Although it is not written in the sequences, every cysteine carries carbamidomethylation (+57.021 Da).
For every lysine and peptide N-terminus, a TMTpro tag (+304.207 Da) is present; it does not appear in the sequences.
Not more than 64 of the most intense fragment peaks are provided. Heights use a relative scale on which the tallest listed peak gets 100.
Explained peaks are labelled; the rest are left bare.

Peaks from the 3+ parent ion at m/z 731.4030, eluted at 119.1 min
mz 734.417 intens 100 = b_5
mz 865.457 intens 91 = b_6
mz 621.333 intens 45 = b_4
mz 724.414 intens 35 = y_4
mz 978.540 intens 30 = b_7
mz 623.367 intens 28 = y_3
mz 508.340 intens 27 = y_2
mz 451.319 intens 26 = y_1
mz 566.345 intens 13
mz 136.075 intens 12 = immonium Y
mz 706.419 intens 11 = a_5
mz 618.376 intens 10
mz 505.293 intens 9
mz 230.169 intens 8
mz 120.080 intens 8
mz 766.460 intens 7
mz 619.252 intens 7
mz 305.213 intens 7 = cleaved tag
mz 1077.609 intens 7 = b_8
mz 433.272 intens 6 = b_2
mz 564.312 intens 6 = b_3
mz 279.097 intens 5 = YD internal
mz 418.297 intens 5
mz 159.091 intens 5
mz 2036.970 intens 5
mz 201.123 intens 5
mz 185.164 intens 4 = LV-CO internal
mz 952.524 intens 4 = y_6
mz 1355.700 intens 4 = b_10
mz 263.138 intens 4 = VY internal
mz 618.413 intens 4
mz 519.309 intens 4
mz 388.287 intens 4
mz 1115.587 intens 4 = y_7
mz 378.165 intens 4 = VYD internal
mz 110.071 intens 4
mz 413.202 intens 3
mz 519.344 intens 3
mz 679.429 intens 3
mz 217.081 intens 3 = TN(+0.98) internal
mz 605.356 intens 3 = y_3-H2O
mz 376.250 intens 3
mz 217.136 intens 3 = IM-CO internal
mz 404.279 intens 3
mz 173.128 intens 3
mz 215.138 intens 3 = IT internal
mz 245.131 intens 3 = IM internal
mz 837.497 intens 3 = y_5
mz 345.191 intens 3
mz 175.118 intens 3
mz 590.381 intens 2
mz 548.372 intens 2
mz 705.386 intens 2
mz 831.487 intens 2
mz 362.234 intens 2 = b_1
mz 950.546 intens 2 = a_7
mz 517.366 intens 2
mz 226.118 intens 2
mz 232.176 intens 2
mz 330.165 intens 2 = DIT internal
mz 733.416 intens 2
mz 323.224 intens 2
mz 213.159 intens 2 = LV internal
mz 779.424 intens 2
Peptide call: GAMGIMLVYDITN(+0.98)GK
Confidence: confident
Mass error: -0.3 ppm
Intensity explained: 77%
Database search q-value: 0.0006

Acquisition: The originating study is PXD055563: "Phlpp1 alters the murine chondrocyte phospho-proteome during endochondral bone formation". Sample organism: Mus musculus. Recorded for this sample: material: chondrocytes; extract: total protein (unenriched); fraction: 02. Enzymatic digestion was performed using trypsin. Mass spectrometer used: Orbitrap Fusion Lumos.